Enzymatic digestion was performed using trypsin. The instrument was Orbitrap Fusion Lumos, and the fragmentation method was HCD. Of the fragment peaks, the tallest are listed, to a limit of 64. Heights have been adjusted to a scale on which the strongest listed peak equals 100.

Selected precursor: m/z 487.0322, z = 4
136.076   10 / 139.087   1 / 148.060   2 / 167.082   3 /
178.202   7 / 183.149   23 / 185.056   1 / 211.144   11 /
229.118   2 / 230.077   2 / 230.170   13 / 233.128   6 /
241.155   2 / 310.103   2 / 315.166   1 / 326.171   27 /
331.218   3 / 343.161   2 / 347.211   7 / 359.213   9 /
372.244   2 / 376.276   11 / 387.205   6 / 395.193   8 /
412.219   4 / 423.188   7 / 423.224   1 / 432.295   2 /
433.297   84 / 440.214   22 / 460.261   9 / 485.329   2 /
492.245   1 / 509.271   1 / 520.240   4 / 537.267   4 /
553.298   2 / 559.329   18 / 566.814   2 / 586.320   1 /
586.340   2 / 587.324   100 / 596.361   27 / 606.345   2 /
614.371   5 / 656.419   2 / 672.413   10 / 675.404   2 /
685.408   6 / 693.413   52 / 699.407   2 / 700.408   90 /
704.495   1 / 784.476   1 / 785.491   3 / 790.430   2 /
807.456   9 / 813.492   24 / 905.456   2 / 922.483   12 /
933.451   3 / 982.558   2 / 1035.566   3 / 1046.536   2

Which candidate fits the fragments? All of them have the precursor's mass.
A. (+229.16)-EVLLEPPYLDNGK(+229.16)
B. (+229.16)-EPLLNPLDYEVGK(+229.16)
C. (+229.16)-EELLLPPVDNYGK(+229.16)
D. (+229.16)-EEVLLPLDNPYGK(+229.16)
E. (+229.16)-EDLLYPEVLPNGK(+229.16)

The answer is D. Matched b and y ions by option: 6 for A, 3 for B, 4 for C, 13 for D and 5 for E.

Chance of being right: 99%
What each peak is: 587.324 is b3, 700.408 is b4, 433.297 is y2, 693.413 is y4, 326.171 is internal-PLD, 596.361 is y3, 813.492 is b5, 183.149 is internal-LP-CO, 440.214 is internal-PLDN, 559.329 is a3, 230.170 is tag ion, 922.483 is y6, 376.276 is y1, 211.144 is internal-LP, 136.076 is immonium Y, 672.413 is a4, 460.261 is a2, 807.456 is y5, 359.213 is b1, 347.211 is y4^2, 537.267 is internal-PLDNP, 1035.566 is y7, 331.218 is a1, 566.814 is y8^2, 230.077 is internal-DN, 790.430 is y5-NH3, 675.404 is y4-H2O, 229.118 is internal-EV, 905.456 is y6-NH3, 343.161 is internal-LDN